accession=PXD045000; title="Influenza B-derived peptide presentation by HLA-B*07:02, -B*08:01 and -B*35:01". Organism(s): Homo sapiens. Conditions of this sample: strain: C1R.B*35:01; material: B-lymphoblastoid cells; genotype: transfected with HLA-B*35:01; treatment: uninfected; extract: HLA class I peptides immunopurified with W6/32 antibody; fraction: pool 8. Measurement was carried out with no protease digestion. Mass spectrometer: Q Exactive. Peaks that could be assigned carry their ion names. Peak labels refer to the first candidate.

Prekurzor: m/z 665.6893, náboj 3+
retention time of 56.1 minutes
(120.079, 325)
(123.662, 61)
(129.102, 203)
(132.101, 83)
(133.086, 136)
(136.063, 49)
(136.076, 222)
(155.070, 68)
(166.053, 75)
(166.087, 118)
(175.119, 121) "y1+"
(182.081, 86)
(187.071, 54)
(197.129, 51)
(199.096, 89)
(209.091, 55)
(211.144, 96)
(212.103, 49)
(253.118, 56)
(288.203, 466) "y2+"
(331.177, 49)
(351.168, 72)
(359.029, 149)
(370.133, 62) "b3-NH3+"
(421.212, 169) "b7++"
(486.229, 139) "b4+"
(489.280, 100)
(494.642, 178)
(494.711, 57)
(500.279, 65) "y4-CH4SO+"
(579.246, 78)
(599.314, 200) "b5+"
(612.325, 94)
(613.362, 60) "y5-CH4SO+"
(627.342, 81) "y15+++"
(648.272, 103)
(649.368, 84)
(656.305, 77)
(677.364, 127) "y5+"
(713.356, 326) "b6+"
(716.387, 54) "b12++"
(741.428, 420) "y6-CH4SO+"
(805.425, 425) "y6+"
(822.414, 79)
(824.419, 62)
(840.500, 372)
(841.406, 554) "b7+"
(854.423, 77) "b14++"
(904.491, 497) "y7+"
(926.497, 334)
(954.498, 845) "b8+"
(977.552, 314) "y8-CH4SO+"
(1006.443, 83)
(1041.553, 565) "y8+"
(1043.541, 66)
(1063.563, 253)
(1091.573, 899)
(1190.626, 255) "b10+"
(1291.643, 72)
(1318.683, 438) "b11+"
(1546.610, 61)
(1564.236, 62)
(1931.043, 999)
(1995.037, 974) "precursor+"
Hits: {"DRDVLNQLHVQLM(ox)ELR": "99%"}
PTMs: oxidation on M13
Precursor error: +4.7 ppm
Share of listed intensity explained: 54%
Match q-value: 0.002
Order taken from the database: R2-V4, M13-E14